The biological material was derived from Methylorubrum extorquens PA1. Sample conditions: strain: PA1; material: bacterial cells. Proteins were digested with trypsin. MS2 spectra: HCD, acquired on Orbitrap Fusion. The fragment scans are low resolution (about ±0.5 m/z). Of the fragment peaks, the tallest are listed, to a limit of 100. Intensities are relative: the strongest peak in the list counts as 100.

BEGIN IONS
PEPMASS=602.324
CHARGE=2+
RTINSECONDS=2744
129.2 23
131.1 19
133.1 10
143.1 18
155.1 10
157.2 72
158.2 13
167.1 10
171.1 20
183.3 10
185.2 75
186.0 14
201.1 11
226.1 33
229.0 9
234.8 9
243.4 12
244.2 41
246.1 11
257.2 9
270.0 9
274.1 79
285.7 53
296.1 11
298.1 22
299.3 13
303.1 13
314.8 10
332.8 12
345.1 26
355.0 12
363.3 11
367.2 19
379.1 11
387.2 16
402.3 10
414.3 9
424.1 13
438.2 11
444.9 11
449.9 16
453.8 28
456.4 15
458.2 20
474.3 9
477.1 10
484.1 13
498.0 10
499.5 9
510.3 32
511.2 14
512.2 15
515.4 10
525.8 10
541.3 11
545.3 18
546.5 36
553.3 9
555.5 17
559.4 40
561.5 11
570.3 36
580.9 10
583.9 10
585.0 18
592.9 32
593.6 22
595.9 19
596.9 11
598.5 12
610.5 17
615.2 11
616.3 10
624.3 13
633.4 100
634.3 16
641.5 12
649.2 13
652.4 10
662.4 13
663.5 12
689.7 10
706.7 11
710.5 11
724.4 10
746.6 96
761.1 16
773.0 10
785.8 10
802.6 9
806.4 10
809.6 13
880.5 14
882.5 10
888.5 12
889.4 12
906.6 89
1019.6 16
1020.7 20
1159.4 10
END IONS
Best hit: IAIC(cam)LSGGSTPK - secure, 99%
Matched intensity: 43% | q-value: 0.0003 | Observed mass: 1202.633 Da
Marked peaks: 244.2 y2, 345.1 y3, 546.5 y6, 274.1 y6^2, 633.4 y7, 746.6 y8, 906.6 y9, 1019.6 y10, 510.3 y10^2, 185.2 b2, 298.1 b3, 458.2 b4, 129.2 y1-H2O, 226.1 y2-H2O, 414.3 y4-H2O, 167.1 b2-H2O, 553.3 b5-H2O, 157.2 a2, 592.9 prec-H2O^2, 634.3 y7 iso1